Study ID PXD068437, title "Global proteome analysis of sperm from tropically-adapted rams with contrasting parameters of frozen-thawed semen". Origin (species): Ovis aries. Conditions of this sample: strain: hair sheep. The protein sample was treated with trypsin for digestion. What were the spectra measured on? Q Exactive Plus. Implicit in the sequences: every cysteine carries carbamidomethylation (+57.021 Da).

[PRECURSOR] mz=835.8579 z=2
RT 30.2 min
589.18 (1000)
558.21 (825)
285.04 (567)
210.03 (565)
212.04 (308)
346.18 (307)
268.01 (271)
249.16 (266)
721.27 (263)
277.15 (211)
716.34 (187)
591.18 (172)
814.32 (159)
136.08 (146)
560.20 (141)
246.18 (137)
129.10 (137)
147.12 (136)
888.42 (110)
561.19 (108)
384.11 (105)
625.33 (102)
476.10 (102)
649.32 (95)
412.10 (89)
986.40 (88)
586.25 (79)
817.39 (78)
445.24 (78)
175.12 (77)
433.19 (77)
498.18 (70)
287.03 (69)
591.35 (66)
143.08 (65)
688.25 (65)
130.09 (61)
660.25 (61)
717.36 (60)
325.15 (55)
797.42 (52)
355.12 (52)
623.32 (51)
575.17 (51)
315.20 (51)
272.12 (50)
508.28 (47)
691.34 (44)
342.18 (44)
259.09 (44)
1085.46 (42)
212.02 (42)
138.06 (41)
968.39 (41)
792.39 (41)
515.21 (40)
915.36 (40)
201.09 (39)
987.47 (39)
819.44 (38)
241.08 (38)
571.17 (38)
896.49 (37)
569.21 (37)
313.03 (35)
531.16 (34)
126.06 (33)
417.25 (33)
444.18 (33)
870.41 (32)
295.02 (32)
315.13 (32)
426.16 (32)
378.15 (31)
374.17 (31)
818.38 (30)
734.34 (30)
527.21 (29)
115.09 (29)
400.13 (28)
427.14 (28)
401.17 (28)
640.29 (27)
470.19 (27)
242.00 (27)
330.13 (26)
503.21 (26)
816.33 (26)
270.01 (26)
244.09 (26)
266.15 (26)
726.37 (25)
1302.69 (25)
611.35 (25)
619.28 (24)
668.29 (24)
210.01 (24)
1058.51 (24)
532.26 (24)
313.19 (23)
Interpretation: AAEENAVATPSVCS[+79.9663]GK
Confidence in the match: fairly high
Could also be: none found
Modified residues: phosphorylation on S14 | Chemical formula: C64H108N19O29PS | Calculated monoisotopic mass: 1669.7019 Da | Error: -0.4 ppm | Explained intensity: 16% | Bond coverage: 10 of 15 | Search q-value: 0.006 | Protein's organism: Ovis aries | Neutral mass: 1669.701 Da
Fragment assignments: 716.34 -> y7-98, 814.32 -> y7, 147.12 -> y1, 888.42 -> y9-98, 986.40 -> y9, 586.25 -> b6, 817.39 -> y8-98, 433.19 -> y4-98, 498.18 -> b5-17, 143.08 -> b2, 130.09 -> y1-17, 272.12 -> b3, 1085.46 -> y10, 968.39 -> y9-18, 515.21 -> b5, 915.36 -> y8, 569.21 -> b6-17, 531.16 -> y4, 115.09 -> a2, 401.17 -> b4, 619.28 -> y6-98, 668.29 -> b7-17, 532.26 -> y5-98